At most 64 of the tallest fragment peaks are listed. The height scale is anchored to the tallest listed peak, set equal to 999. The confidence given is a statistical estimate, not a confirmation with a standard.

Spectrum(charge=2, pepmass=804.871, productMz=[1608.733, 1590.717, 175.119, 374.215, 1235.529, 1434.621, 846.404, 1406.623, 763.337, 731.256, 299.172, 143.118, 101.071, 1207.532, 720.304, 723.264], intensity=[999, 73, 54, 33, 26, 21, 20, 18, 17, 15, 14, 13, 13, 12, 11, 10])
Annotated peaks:
m/z 101.071: imm(Q)
m/z 143.118: a2
m/z 175.119: y1
m/z 299.172: b3
m/z 374.215: y3
m/z 763.337: b8
m/z 846.404: y7
m/z 1207.532: a12
m/z 1235.529: b12
m/z 1406.623: a14
m/z 1434.621: b14
m/z 1608.733: precursor
Matches:
- AVQAQGGESQQEAQR plus a sodium ion in place of a proton (+21.982 Da), site not determined [0.40]
- anything else [0.60]
Measured neutral mass: 1607.727 Da

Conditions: Species: Homo sapiens. The study maps chromatin-bound STAG1 (SA1) interaction partners in HCT116 cells with and without acute auxin-induced RAD21 (cohesin) degradation. SA1 immunoprecipitations from untreated, auxin-treated, control siRNA and SA1 siRNA cells, plus IgG mock pulldowns, were compared by label-free quantification in three biological replicates. Sample details: strain: HCT116 RAD21-mAID-mClover OsTIR1; material: chromatin-bound protein immunoprecipitate. The proteins had been digested by trypsin. Mass spectrometer: Q Exactive. Charge deconvolution was applied to those fragments whose charge was readable.